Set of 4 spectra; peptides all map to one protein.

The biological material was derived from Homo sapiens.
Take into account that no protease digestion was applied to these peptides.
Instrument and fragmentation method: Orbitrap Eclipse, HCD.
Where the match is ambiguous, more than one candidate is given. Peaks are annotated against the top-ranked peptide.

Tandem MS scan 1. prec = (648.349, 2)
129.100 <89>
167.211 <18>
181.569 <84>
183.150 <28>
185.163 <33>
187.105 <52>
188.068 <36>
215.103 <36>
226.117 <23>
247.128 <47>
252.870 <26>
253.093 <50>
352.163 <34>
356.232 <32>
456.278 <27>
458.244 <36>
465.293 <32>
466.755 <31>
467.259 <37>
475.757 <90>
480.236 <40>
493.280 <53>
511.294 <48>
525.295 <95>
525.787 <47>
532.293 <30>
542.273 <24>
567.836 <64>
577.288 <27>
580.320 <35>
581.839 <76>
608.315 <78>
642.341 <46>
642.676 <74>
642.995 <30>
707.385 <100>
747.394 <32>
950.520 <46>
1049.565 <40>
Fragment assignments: y2 247.128; b4 356.232; b5 493.280; b6 608.315; b7 707.385; b9 950.520; b9(2+) 475.757; b10 1049.565; b10(2+) 525.295; b11(2+) 581.839; b9-H2O(2+) 466.755; a5 465.293; a6 580.320; internal VHD 352.163; b9-H2O(2+) iso1 467.259
ID: KGAVHDVKDVLD (99%)

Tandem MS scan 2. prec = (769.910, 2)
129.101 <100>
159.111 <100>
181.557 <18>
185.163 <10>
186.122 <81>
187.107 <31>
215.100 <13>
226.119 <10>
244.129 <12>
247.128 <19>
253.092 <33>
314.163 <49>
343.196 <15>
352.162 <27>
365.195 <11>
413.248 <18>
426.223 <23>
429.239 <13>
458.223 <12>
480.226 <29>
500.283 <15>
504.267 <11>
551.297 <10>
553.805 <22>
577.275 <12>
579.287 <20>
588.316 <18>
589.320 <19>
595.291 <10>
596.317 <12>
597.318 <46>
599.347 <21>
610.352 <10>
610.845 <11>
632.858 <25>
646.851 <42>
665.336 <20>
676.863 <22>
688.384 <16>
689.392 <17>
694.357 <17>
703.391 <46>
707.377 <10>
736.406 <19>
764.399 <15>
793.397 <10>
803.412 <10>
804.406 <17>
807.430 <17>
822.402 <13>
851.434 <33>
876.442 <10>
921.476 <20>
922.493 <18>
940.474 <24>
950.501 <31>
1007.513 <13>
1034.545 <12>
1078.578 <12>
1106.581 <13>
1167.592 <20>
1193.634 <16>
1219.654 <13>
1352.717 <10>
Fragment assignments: y2 247.128; y5 589.320; y6 688.384; y7 803.412; y8 940.474; y11 1167.592; y13 1352.717; y13(2+) 676.863; b2 187.107; b3 244.129; b5 429.239; b6 500.283; b7 599.347; b8 736.406; b9 851.434; b9(2+) 426.223; b10 950.501; b12 1193.634; b12(2+) 597.318; b13(2+) 646.851; b14(2+) 703.391; b3-H2O 226.119; b12-H2O(2+) 588.316; a2 159.111; internal GK 186.122; internal DV 215.100; internal HD 253.092; internal DVK 343.196; internal VHD 352.162; internal GAVH 365.195; internal DVKD 458.223
ID: SVGKGAVHDVKDVLD (99%)

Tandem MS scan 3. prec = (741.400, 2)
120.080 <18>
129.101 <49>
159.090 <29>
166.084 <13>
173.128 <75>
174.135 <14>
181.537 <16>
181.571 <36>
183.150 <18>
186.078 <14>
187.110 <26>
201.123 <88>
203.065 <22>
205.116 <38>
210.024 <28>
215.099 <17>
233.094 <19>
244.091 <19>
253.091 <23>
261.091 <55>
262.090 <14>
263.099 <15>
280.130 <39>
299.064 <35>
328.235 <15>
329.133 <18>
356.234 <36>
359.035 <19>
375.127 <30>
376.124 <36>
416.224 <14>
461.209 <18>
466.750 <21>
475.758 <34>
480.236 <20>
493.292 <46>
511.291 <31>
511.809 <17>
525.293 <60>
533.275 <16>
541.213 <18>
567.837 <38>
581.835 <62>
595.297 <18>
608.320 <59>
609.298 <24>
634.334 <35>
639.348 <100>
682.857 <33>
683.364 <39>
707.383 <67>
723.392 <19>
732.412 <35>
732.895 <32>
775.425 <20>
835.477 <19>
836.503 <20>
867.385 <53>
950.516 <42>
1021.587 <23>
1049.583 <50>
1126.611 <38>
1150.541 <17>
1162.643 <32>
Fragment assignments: y2 205.116; y7 775.425; b4 356.234; b5 493.292; b6 608.320; b7 707.383; b8 835.477; b9 950.516; b9(2+) 475.758; b10 1049.583; b10(2+) 525.293; b11 1162.643; b11(2+) 581.835; b12(2+) 639.348; b13(2+) 682.857; y2-H2O 187.110; b9-H2O(2+) 466.750; a4 328.235; a10 1021.587; parent-NH3(2+) 732.895; b13(2+) iso1 683.364
ID: KGAVHDVKDVLDSV (99%)

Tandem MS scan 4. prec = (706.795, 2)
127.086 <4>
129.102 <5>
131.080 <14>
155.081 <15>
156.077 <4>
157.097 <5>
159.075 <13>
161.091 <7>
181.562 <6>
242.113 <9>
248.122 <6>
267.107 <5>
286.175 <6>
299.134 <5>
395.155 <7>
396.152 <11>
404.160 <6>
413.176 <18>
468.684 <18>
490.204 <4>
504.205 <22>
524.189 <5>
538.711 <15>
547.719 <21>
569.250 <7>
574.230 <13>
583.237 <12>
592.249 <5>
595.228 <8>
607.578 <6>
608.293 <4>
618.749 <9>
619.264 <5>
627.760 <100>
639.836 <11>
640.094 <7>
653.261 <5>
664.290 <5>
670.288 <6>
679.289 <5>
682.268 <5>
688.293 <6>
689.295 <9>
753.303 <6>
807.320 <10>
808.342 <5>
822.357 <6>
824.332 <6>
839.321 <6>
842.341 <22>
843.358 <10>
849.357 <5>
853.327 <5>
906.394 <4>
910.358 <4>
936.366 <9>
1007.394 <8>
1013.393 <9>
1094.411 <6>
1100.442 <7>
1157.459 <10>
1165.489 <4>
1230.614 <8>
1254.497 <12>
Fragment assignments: y2 161.091; y3 248.122; y8 842.341; y10 1013.393; y11 1100.442; y12 1157.459; y13 1254.497; y13(2+) 627.760; b2 159.075; b11 1094.411; b11(2+) 547.719; b12 1165.489; b12(2+) 583.237; y8-H2O 824.332; y13-H2O(2+) 618.749; b11-H2O(2+) 538.711; b12-H2O(2+) 574.230; b14-H2O(2+) 653.261; a2 131.080; internal PG-CO 127.086; internal PG 155.081; internal PGS 242.113; internal HE 267.107; internal PGSG 299.134; internal PGSGN 413.176; internal PC[+57.0215]HE 524.189; internal PC[+57.0215]HEA 595.228
ID: SAPGSGNPC[+57.0215]HEASAA (99%)

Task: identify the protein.
Dermcidin (DCD, P81605).

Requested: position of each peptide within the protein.
SAPGSGNPCHEASAA (26-40), SVGKGAVHDVKDVLD (93-107), KGAVHDVKDVLD (96-107), KGAVHDVKDVLDSV (96-109).

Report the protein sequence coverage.
The peptides cover 32 of the 110 residues, i.e. 29%.